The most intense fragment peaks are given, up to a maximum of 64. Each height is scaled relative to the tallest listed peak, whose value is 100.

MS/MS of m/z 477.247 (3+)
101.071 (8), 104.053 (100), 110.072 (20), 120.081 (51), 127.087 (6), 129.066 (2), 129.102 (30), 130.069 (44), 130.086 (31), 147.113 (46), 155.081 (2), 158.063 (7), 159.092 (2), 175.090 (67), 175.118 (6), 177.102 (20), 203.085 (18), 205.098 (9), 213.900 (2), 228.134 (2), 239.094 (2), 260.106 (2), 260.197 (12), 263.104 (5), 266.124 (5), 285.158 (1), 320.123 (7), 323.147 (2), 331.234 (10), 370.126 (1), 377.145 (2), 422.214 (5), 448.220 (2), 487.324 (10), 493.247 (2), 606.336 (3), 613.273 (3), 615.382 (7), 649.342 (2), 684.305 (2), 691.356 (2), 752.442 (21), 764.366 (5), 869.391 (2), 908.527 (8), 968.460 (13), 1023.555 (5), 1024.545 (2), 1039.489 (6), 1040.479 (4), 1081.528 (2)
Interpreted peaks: 101.071 -> imm. Q, 104.053 -> imm. M, 110.072 -> imm. H, 120.081 -> imm. F, 129.066 -> internal AG, 129.102 -> y1-H2O, 130.086 -> y1-NH3, 147.113 -> y1, 175.090 -> a2, 177.102 -> internal GF-CO, 203.085 -> b2, 205.098 -> internal GF, 228.134 -> internal GVA, 260.106 -> b3, 260.197 -> y2, 263.104 -> internal FD, 266.124 -> internal HQ, 285.158 -> internal QGV, 320.123 -> internal GFD, 323.147 -> internal HQG, 331.234 -> y3, 377.145 -> internal GFDG, 422.214 -> internal GVHQ, 487.324 -> y5, 615.382 -> y6, 752.442 -> y7, 908.527 -> y9, 1023.555 -> y10
Assignment: MAGFDGVHQGVAIK [favoured, 75%] or MAGFDGVHQGVALK [outside chance, 25%]

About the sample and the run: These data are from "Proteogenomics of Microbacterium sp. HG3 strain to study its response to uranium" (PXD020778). The biological material was derived from Microbacterium sp. The sample: strain: HG3. The proteins had been digested by trypsin. Mass spectrometer: Q Exactive HF.